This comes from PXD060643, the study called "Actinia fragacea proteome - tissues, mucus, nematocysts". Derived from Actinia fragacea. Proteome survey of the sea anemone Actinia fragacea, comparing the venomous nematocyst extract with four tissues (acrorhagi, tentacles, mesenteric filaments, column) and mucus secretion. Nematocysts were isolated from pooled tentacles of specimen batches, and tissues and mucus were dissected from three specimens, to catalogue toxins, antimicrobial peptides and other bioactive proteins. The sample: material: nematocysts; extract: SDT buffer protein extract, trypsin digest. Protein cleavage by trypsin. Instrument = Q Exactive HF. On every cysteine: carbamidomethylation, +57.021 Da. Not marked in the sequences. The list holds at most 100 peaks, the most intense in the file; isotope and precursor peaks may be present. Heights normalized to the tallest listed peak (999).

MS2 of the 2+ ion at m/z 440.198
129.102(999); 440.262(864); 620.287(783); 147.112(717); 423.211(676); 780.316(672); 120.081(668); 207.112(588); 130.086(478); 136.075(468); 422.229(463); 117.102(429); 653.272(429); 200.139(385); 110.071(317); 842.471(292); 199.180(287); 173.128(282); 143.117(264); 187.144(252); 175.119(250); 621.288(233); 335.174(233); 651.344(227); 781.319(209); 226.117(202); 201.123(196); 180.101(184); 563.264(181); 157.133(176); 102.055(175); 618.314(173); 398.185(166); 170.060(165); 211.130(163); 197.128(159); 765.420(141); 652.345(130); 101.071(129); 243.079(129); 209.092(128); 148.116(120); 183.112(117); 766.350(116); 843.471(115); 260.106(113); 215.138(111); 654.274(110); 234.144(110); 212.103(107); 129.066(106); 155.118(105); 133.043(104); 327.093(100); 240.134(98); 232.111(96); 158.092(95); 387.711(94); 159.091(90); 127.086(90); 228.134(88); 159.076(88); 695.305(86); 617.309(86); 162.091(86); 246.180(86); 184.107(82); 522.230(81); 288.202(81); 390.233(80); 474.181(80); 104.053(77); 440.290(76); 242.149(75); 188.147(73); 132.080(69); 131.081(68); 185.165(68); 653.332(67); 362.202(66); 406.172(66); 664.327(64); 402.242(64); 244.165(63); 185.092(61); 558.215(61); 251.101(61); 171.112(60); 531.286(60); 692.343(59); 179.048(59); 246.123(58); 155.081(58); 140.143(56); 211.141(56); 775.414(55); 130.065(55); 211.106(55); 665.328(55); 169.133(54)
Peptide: VCGPMGMK, probability 99%
Matched intensity: 27%
Cleavages seen: 5 of 7
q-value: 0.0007
Protein match: Piwi-like protein 1 (LOC116294737, A0A6P8HSQ4)
Residues: 547-554
Observed mass: 878.381 Da
Order not shown by the fragments: P4-M5, G6-M7
Ion assignments:
* 129.102 = y1-H2O+
* 620.287 = y6+
* 147.112 = y1+
* 780.316 = y7+
* 130.086 = y1-NH3+
* 621.288 = y6+ iso1
* 335.174 = y3+
* 781.319 = y7+ iso1
* 563.264 = y5+
* 148.116 = y1+ iso1
* 260.106 = b2+
* 133.043 = imm C(cam)
* 232.111 = a2+
* 104.053 = imm M